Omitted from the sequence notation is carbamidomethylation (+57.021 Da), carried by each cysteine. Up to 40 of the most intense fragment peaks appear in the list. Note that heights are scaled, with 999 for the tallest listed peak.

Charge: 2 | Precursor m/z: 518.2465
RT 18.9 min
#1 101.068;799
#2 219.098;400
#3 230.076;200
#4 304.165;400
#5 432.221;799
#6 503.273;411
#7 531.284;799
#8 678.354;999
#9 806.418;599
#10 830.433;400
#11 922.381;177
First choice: DNQFVQER (99%)
PTMs: none
Elemental formula: C43H66N14O16
Calculated mass: 1034.4781 Da
Mass error: +0.3 ppm
Bonds covered: 5 of 7
Protein: Elongation factor TypA-like SVR3, chloroplastic (LOC101494033, A0A1S2Z2C9)
Residues: 109-116
Measured neutral mass: 1034.478 Da
Residues whose order the peaks leave open: D1-N2, E7-R8
Marked peaks: {"b2": 230.076, "y2": 304.165, "y3": 432.221, "y4": 531.284, "y5": 678.354, "y6": 806.418}

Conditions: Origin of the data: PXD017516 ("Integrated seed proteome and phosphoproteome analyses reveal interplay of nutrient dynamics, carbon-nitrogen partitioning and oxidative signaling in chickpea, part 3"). The biological material was derived from Cicer arietinum. Phosphoproteome study of chickpea seeds across three sequential developmental phases (nutrient synthesis, accumulation and utilization), spanning the photoheterotrophic developing seed to mature and germinating seeds. TiO2-enriched phosphopeptides from each phase were analysed in triplicate. The digestion used trypsin. Spectra from TripleTOF 6600.